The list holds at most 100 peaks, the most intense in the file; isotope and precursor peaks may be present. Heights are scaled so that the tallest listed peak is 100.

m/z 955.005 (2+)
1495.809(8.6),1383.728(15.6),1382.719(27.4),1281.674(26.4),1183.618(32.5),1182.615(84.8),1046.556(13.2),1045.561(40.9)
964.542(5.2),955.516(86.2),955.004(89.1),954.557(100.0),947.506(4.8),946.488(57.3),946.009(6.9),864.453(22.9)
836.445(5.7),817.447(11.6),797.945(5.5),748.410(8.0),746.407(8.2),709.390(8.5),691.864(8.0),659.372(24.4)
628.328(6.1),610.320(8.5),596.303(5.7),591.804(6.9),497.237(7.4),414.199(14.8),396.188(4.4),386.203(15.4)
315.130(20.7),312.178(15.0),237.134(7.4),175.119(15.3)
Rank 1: AGADVLTVHVEASPHLHR (prob. 0.99)
Mods: none; Molecular formula: C83H133N27O25; Bond coverage: 12 of 17; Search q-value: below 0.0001; From protein: Ribulose-phosphate 3-epimerase (rpe, Q1CYV1); Position in protein: 85-102; Organism: Myxococcus xanthus; Measured neutral mass: 1907.995 Da
Identified fragments: 955.00 -> parent^2, 1182.62 -> y10, 946.49 -> y8, 1045.56 -> y9, 1183.62 -> y10+i, 1382.72 -> y12, 1281.67 -> y11, 659.37 -> y5, 864.45 -> b9, 315.13 -> b4, 1383.73 -> y12+i, 386.20 -> a5, 175.12 -> y1, 312.18 -> y2, 414.20 -> b5, 1046.56 -> y9+i, 817.45 -> y7, 1495.81 -> y13, 709.39 -> b8-18, 610.32 -> b7-18, 746.41 -> y6, 691.86 -> y12^2, 748.41 -> y13^2, 237.13 -> internal VH, 946.01 -> parent-18^2, 591.80 -> y10^2, 628.33 -> b7, 797.95 -> y14^2, 396.19 -> b5-18

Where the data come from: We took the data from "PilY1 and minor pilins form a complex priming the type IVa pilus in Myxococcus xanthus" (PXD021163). The sample under study is from Myxococcus xanthus DK 1622. Conditions of this sample: strain: DK1622 derivative. Digestion of the proteins employed trypsin. Instrument of acquisition: Q Exactive.